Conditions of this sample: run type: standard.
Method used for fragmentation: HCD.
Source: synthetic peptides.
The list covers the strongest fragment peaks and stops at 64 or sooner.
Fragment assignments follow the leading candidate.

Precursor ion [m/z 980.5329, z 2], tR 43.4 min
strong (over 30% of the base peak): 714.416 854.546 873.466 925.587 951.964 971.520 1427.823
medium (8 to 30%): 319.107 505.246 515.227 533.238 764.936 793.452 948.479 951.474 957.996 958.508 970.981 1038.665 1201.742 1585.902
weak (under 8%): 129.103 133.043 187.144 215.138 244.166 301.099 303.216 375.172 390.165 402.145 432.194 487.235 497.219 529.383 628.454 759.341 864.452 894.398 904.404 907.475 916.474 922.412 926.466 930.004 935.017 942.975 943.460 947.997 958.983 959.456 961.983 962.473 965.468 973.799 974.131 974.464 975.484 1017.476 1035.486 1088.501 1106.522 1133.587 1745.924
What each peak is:
303.216  y2
529.383  y4
628.454  y5
854.546  y7
925.587  y8
1038.665  y9
1201.742  y10
1427.823  y12
714.416  y12^2
764.936  y13^2
1585.902  y14
793.452  y14^2
1745.924  y15
873.466  y15^2
930.004  y16^2
215.138  b2
375.172  b3
432.194  b4
533.238  b5
759.341  b7
922.412  b8
1035.486  b9
1106.522  b10
907.475  b16^2
129.103  y1-H2O
864.452  y15-H2O^2
515.227  b5-H2O
904.404  b8-H2O
1017.476  b9-H2O
1088.501  b10-H2O
187.144  a2
505.246  a5
894.398  a8
971.520  precursor-H2O^2
301.099  internal C(+57.02)GT-H2O
319.107  internal C(+57.02)GT
390.165  internal PEY
133.043  imm(C(cam))
Candidate peptides:
1. TLC(+57.02)GTPEYIAPEVLLRK: 99%
Modifications: carbamidomethylation on C3
Elemental formula: C88H146N22O26S
Mass error: +0.7 ppm
Explained intensity: 71%
Cleavages seen: 13 of 16
Residues the ladder does not order: P6-E7, P11-E12